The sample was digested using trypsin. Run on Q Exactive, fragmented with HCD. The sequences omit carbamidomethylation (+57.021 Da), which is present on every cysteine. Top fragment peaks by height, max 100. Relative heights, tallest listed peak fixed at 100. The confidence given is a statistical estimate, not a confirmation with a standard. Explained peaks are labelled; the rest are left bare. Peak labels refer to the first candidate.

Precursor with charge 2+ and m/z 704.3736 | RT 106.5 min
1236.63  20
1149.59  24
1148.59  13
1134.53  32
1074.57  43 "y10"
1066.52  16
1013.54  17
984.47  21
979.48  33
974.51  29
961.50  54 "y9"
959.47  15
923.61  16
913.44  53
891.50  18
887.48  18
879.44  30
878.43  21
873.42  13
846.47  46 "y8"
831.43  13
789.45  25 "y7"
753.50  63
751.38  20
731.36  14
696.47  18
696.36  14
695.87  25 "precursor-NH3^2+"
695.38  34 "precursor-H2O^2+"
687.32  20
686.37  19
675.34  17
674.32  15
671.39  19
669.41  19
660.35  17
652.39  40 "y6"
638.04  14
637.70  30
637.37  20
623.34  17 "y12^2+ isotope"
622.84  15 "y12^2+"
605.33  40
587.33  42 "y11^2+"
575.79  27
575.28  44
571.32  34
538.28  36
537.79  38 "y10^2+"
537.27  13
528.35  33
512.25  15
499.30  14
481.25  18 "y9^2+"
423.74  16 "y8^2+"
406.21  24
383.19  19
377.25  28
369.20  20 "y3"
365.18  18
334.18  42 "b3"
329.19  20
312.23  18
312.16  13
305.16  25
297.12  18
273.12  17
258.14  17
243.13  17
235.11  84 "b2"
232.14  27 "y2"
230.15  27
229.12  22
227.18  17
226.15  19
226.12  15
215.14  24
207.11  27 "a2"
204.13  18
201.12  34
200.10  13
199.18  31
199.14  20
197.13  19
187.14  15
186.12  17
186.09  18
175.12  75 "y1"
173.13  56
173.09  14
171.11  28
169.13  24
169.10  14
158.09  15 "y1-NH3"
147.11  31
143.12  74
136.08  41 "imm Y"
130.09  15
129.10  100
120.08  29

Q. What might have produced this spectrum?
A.
#1 YAVLDGHGLLHGR: highly likely, 90%

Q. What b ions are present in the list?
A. b2 and b3.

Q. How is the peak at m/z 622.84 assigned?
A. At m/z 622.84 the ion is y12^2+, which denotes the last 12 residues (AVLDGHGLLHGR), charge 2+.